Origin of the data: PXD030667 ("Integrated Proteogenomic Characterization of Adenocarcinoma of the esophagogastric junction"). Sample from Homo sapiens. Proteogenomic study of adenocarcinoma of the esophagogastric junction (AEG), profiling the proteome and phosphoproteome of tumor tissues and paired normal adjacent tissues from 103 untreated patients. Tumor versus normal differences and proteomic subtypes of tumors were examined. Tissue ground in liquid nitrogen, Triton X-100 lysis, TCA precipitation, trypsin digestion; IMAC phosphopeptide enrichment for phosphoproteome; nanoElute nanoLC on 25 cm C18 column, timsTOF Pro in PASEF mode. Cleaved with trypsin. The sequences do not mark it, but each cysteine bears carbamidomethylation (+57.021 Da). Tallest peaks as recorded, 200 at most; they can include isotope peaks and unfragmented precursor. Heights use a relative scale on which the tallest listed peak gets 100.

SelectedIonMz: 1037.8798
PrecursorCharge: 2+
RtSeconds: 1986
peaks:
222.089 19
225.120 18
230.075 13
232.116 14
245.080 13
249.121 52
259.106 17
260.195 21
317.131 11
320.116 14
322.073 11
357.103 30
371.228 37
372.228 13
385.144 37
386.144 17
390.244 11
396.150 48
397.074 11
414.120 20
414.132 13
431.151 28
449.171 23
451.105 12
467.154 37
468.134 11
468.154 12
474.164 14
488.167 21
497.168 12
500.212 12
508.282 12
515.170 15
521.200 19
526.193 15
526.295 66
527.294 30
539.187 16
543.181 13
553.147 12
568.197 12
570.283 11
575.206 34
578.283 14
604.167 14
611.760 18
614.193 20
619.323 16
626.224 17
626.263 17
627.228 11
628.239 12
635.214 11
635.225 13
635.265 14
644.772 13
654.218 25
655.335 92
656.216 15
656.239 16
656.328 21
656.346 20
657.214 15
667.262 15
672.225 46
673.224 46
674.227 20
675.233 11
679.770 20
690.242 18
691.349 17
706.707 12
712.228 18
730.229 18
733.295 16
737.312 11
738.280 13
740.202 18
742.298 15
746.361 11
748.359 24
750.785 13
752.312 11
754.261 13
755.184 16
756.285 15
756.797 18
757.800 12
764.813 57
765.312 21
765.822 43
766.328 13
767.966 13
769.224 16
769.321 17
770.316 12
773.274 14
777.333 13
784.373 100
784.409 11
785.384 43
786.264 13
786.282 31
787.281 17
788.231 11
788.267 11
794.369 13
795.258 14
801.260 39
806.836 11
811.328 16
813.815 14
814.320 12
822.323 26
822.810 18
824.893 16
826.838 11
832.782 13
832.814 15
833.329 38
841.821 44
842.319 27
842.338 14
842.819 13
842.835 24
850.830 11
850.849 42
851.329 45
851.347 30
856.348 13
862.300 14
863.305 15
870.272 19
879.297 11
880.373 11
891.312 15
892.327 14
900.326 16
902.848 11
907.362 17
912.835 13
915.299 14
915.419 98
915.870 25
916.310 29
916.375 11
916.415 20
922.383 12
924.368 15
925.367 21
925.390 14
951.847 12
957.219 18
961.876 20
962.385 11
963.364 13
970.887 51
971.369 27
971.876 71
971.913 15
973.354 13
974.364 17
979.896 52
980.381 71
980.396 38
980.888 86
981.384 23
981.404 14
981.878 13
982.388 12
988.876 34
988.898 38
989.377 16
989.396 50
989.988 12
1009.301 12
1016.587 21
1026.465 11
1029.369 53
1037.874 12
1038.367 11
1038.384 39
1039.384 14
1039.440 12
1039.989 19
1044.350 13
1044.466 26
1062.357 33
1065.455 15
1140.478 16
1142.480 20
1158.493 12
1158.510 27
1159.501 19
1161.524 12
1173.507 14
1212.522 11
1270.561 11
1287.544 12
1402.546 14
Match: EFGDGS(+79.97)DENEMEEHELK, 0.99
Modified residues: phosphorylation on S6 | Molecular formula: C81H120N21O39PS | Monoisotopic mass: 2073.7511 Da | Mass error: -2.9 ppm | Share of listed intensity explained: 31% | Backbone bonds with an ion: 11 of 16 | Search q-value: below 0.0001 | Protein match: DnaJ homolog subfamily C member 21 (DNAJC21, Q5F1R6) | Taxon: Homo sapiens | Neutral mass: 2073.745 Da | Stretches of unproven order: F2-D4, G5-S6, H14-E15, L16-K17
Labelled peaks: 260.195 [y2 +LK], 526.295 [y4 +HE], 655.335 [y5 +E], 784.373 [y6 +E], 915.419 [y7 +M], 1044.466 [y8 +E], 1158.510 [y9 +N], 1287.544 [y10 +E], 1402.546 [y11 +D], 813.815 [y13++ +GS(+79.97)], 973.354 [y16++ +FGD], 449.171 [b4], 371.228 [y3-H2O], 508.282 [y4-H2O], 1026.465 [y8-H2O], 1140.478 [y9-H2O], 635.265 [y10-H2O++], 764.813 [y13-H3PO4++], 822.323 [y14-H3PO4++], 862.300 [y14-H2O++], 850.849 [y15-H3PO4++], 891.312 [y15-NH3++], 924.368 [y16-H3PO4++], 259.106 [b2-H2O], 431.151 [b4-H2O], 488.167 [b5-H2O], 575.206 [b6-H3PO4], 690.242 [b7-H3PO4], 1062.357 [b10-H3PO4], 249.121 [a2], 988.898 [precursor-H3PO4++], 1029.369 [precursor-NH3++], 1037.874 [precursor++], 230.075 [int GDG], 396.150 [int EEH], 397.074 [int GDGS(+79.97)], 372.228 [y3-H2O M+1], 527.294 [y4 M+1], 765.312 [y13-H3PO4++ M+1], 814.320 [y13++ M+1], 851.347 [y15-H3PO4++ M+1], 989.396 [precursor-H3PO4++ M+1], 1038.367 [precursor++ M+1]